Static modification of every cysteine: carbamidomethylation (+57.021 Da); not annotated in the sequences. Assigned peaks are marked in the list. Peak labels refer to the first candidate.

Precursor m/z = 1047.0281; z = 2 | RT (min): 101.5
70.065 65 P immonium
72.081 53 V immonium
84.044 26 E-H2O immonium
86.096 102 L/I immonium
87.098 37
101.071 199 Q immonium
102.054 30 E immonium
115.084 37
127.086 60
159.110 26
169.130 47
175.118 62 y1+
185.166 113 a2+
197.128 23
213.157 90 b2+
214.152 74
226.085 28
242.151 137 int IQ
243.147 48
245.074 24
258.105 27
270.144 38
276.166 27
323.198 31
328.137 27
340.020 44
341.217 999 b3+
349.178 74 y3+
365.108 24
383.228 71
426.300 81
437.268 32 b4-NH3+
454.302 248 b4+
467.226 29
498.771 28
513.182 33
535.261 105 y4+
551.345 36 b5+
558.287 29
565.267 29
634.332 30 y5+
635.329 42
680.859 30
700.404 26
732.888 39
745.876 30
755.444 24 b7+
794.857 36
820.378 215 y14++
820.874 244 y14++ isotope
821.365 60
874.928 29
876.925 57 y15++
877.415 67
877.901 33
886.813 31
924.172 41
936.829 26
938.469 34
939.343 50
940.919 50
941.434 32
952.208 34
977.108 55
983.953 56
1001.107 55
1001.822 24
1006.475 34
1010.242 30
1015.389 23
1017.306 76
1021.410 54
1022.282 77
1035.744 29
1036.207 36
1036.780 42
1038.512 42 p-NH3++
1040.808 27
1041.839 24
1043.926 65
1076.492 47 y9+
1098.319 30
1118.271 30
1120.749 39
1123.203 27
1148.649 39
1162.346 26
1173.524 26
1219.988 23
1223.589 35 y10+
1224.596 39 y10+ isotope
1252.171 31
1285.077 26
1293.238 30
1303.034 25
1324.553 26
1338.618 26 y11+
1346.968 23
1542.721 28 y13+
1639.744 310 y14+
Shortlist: {"VIQIPGFDFANEQVWSSR": "99%"}
PTMs: none | Elemental formula: C96H141N25O28 | Monoisotopic mass: 2092.0378 Da | Error: +1.8 ppm | Share of listed intensity explained: 56% | From protein: Dihydrolipoyl dehydrogenase (pdhD, I3R8Q9) | Protein's organism: Haloferax mediterranei | Measured neutral mass: 2092.042 Da

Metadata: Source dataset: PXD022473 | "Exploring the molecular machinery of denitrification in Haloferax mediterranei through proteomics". Species: Haloferax mediterranei ATCC 33500. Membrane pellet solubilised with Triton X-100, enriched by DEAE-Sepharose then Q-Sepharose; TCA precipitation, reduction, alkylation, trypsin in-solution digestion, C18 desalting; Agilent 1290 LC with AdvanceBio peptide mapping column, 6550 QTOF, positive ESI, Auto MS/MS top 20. Recorded for this sample: strain: R-4 (ATCC 33500); material: membrane fraction (detergent micelles); genotype: wild type; treatment: anaerobic with 50 mM nitrate (denitrifying); time: 6 days anaerobic incubation; medium: 20% salt water with 0.5% yeast extract; extract: Triton X-100 solubilised membrane proteins; method: reversed-phase peptide LC, positive ESI QTOF, Auto MS/MS. Protein cleavage by trypsin. The spectra were recorded with CID fragmentation.